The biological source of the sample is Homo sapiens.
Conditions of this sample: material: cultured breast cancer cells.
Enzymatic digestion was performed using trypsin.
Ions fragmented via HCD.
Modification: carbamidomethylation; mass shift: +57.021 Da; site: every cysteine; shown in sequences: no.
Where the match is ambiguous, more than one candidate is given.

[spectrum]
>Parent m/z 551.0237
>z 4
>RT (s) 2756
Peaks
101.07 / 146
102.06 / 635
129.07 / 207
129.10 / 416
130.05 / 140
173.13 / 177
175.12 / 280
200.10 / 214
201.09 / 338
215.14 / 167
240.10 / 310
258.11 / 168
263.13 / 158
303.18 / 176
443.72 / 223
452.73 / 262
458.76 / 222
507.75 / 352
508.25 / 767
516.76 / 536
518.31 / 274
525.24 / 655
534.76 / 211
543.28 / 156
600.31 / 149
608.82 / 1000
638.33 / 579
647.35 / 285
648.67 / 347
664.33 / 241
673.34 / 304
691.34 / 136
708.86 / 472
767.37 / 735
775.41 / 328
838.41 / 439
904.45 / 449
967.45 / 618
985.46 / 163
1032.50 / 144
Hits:
1. EQERLEAELAQEQESKQR (0.99)
Calculated monoisotopic mass: 2200.0720 Da; Error: -2.9 ppm; Explained intensity: 85%; Source protein: Serine/threonine-protein kinase MRCK gamma (CDC42BPG, Q6DT37); Organism: Homo sapiens; Precursor neutral mass: 2200.066 Da; Order not fixed by the main ion series: E1-Q2, E3-E6, L9-A10, S15-K16
What each peak is: [(175.12, "y1"), (303.18, "y2"), (518.31, "y4"), (647.35, "y5"), (775.41, "y6"), (904.45, "y7"), (452.73, "y7²⁺"), (516.76, "y8²⁺"), (608.82, "y10²⁺"), (673.34, "y11²⁺"), (708.86, "y12²⁺"), (648.67, "y16³⁺"), (258.11, "b2"), (985.46, "b8"), (443.72, "y7-H2O²⁺"), (507.75, "y8-H2O²⁺"), (508.25, "y8-NH3²⁺"), (600.31, "y10-NH3²⁺"), (664.33, "y11-H2O²⁺"), (240.10, "b2-H2O"), (525.24, "b4-H2O"), (263.13, "b4-H2O²⁺"), (638.33, "b5-H2O"), (767.37, "b6-H2O"), (838.41, "b7-H2O"), (967.45, "b8-H2O"), (102.06, "a1"), (200.10, "internal AQ"), (201.09, "internal EA"), (101.07, "Q immonium")]